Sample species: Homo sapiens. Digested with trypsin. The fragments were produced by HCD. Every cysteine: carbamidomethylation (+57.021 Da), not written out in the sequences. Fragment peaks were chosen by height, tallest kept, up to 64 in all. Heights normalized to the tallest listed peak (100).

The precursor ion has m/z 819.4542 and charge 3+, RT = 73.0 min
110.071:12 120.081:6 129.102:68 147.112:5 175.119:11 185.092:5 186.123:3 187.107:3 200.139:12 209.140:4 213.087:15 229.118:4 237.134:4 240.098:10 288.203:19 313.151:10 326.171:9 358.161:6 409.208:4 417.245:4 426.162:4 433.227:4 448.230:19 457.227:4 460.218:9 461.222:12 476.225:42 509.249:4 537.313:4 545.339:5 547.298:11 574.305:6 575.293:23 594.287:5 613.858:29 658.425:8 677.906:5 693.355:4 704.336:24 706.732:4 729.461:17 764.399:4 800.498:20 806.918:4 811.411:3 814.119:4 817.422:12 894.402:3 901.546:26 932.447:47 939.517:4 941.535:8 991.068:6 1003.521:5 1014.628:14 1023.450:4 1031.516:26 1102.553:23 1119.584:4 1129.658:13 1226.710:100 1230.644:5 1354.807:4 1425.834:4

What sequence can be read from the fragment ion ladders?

With m/z 819.4542 and charge 3+, the precursor has a neutral mass of 2455.341 Da.

y fragments, read from the C-terminus, starting with one water and one proton (19.018):
y1 175.119: +156.101 = R
y2 288.203: +113.084 = L/I
y3 417.245: +129.042 = E
y4 545.339: +128.094 = K
y5 658.425: +113.086 = L/I
y6 729.461: +71.036 = A
y7 800.498: +71.037 = A
y8 901.546: +101.048 = T
y9 1014.628: +113.082 = L/I
y10 1129.658: +115.030 = D
y11 1226.710: +97.052 = P
y12 1354.807: +128.097 = K
y13 1425.834: +71.027 = A
What is left from the last y ion to MH+: 1030.51 = a stretch of undetermined residues

Take a proton (1.007) as the start and read the b series from the N-terminus:
b(n) 240.098: +239.091 = a stretch of undetermined residues
b(n) 476.225: +236.127 = maybe H + V; order not shown
b(n) 575.293: +99.068 = V
b(n) 704.336: +129.043 = E
b(n) 817.422: +113.086 = L/I
b(n) 932.447: +115.025 = D
b(n) 1031.516: +99.069 = V
b(n) 1102.553: +71.037 = A
b(n) 1230.644: +128.091 = K

Result: [239.091 Da][236.127 Da]VELDVAKPDLTAALKELR, incomplete where a mass is shown. Read L as L or I.

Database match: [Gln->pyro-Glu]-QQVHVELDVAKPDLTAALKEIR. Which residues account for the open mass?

239.091 = [Gln->pyro-Glu]-QQ (calculated 239.091)
236.127 = VH (calculated 236.127)
The peptide's calculated mass is 2455.343 Da.

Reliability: very strong, 99%
Peak labels:
110.07  imm. H
175.12  y1
185.09  internal-PD-CO
200.14  internal-AK
209.14  internal-VH-CO
213.09  internal-PD
229.12  internal-VE
237.13  internal-VH
240.10  b2
288.20  y2
326.17  internal-PDL
358.16  internal-ELD
417.25  y3
448.23  a4
457.23  internal-VELD
476.23  b4
545.34  y4
547.30  a5
575.29  b5
613.86  y11^2+
658.43  y5
677.91  y12^2+
704.34  b6
706.73  y19^3+
729.46  y6
800.50  y7
817.42  b7
901.55  y8
932.45  b8
941.54  y17^2+
991.07  y18^2+
1003.52  a9
1014.63  y9
1031.52  b9
1102.55  b10
1129.66  y10
1226.71  y11
1230.64  b11
1354.81  y12
1425.83  y13